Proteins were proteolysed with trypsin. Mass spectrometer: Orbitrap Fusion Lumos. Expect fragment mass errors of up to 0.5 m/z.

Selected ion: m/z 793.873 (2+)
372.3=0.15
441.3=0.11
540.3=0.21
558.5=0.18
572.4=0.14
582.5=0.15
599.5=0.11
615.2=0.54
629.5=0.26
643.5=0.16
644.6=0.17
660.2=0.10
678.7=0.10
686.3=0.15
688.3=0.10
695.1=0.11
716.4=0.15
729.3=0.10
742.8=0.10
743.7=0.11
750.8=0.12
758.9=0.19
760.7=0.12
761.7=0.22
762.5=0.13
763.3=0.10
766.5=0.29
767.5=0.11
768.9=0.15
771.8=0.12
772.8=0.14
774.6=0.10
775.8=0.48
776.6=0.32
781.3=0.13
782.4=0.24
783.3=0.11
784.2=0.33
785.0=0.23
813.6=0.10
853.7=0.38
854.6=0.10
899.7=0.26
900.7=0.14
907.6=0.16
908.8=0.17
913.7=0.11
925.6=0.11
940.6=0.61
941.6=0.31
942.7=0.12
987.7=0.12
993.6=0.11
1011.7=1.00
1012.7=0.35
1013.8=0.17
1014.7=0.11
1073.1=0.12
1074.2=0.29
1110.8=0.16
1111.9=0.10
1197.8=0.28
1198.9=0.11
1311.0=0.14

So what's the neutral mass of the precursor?
With 1.00728 as the proton mass, (m/z − 1.00728) × 2 = 1585.731 Da.

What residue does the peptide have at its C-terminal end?
Arginine, symbol R.

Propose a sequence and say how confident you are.
EM[Oxidation]ISVASSALDEYR
Conf.: 0.99

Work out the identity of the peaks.
558.5 -> b(5)-H2O, 582.5 -> y(4), 599.5 -> y(11)++, 629.5 -> b(6)-H2O, 766.5 -> y(6), 767.5 -> y(6) M+1, 853.7 -> y(7), 854.6 -> y(7) M+1, 940.6 -> y(8), 941.6 -> y(8) M+1, 987.7 -> b(10)-H2O, 1011.7 -> y(9), 1012.7 -> y(9) M+1, 1110.8 -> y(10), 1111.9 -> y(10) M+1, 1197.8 -> y(11), 1198.9 -> y(11) M+1, 1311.0 -> y(12)

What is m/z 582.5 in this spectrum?
The peak at m/z 582.5 comes from y(4), that is, the last 4 residues (DEYR), charge 1+.

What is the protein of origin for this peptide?
dynamin GTPase (SELMODRAFT_171046, D8RFP1), residues 452 to 465; the same sequence is also encoded elsewhere (other genes: 1).